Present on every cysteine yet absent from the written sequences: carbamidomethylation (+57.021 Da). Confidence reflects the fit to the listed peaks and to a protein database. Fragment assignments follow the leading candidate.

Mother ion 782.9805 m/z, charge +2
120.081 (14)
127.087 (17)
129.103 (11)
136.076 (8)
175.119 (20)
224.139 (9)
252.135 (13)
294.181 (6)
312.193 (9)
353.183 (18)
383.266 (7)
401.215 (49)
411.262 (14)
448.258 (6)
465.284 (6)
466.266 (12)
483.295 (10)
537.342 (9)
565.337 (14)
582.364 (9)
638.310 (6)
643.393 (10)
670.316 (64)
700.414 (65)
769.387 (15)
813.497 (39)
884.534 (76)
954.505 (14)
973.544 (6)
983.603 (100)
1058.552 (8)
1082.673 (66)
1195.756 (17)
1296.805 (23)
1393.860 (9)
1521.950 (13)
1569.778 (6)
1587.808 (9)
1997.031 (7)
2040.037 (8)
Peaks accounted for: 983.603 y10; 884.534 y9; 1082.673 y11; 700.414 y7; 813.497 y8; 1296.805 y13; 175.119 y1; 353.183 b3-NH3; 1195.756 y12; 565.337 b5-NH3; 411.262 int(PTLV); 252.135 b2-NH3; 466.266 b4-NH3; 483.295 b4; 643.393 y6; 582.364 b5; 312.193 int(PTL); 1393.860 y14; 383.266 int(LVVA); 294.181 int(PTL-H2O); 465.284 b4-H2O
Peptide: K[Carbamyl]PTLVVALGGNALLR - medium, 75%; or [Carbamyl]-KPTLVVALGGNALLR - very low, 15%
The fragments leave the site open.
Taxon: Enterobacter cloacae
Precursor neutral mass: 1563.946 Da

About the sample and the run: The sample originates from Enterobacter cloacae. The sample: strain: ATCC 23355; material: cell lysate; extract: streptavidin enrichment of click-labelled proteins. Digested with trypsin. These spectra were measured on Q Exactive Plus. Multiply charged fragments may be listed at their singly charged m/z, since the data were charge-deconvoluted.